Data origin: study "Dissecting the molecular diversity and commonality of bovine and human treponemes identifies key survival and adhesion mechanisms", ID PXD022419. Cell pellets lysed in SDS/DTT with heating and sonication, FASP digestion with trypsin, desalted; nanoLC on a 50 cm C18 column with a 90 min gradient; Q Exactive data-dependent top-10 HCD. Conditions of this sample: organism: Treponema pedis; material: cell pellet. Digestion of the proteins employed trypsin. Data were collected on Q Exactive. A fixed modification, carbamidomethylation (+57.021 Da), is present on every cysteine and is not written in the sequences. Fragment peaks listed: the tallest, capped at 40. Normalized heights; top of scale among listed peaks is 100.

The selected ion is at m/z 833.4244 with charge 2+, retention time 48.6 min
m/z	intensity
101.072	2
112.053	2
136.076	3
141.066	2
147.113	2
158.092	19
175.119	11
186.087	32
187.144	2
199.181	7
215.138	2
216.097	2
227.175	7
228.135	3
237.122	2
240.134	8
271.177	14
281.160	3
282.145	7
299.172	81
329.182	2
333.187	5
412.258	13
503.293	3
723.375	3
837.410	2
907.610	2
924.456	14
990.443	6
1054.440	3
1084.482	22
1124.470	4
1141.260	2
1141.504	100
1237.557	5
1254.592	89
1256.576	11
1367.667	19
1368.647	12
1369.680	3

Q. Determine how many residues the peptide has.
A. Residues: 16.

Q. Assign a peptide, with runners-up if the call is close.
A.
* NALILGCSNGYGLASR: high, 99%

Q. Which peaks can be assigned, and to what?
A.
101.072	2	none
112.053	2	none
136.076	3	imm Y
141.066	2	none
147.113	2	none
158.092	19	a2
175.119	11	y1
186.087	32	b2
187.144	2	none
199.181	7	internal-LI-CO
215.138	2	none
216.097	2	none
227.175	7	internal-LI
228.135	3	none
237.122	2	none
240.134	8	none
271.177	14	a3
281.160	3	b3-H2O
282.145	7	b3-NH3
299.172	81	b3
329.182	2	internal-GLAS
333.187	5	y3
412.258	13	b4
503.293	3	y5
723.375	3	y7
837.410	2	y8
907.610	2	none
924.456	14	y9
990.443	6	none
1054.440	3	none
1084.482	22	y10
1124.470	4	y11-NH3
1141.260	2	none
1141.504	100	y11
1237.557	5	y12-NH3
1254.592	89	y12
1256.576	11	none
1367.667	19	y13
1368.647	12	none
1369.680	3	none

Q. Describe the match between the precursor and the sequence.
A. +2.3 ppm, based on a calculated m/z of 833.4225.